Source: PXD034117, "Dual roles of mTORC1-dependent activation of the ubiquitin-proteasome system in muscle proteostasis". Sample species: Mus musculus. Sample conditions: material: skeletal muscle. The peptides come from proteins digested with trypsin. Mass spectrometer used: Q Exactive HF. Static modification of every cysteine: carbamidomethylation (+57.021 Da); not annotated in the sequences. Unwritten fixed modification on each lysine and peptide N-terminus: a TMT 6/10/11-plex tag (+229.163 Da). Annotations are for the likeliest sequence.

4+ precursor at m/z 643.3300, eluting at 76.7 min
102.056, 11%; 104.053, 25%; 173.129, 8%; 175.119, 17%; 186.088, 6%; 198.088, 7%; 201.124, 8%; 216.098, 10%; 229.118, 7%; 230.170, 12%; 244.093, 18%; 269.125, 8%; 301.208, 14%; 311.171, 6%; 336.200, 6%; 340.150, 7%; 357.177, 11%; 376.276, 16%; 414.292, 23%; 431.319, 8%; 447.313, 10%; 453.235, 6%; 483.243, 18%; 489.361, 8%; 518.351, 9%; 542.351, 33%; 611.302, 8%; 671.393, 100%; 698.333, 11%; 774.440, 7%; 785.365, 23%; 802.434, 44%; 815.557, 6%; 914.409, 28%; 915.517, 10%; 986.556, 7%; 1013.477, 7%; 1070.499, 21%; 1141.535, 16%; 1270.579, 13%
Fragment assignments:
- 102.056: E immonium
- 104.053: M immonium
- 173.129: internal TV-CO
- 175.119: y1
- 186.088: internal AN
- 198.088: internal NT-H2O
- 201.124: internal TV
- 216.098: internal NT
- 229.118: internal VE
- 230.170: cleaved tag
- 301.208: b1
- 357.177: internal VEAG
- 414.292: b2
- 483.243: y5
- 542.351: b3
- 611.302: y6
- 671.393: b4
- 698.333: y7
- 774.440: a5
- 785.365: y8
- 802.434: b5
- 914.409: y9
- 915.517: b6
- 986.556: b7
- 1013.477: y10
- 1070.499: y11
- 1141.535: y12
- 1270.579: y13
Match: ALQEMLANTVEAGVESSQGGGHR
Posterior probability: 99%
Close rivals: n/a
Chemical formula: C103[13C]4H177N32[15N]O38S | Precursor mass error: +5.9 ppm | Backbone bonds with an ion: 17 of 22 | Protein's organism: Mus musculus | Order not fixed by the main ion series: N8-V10, G19-H22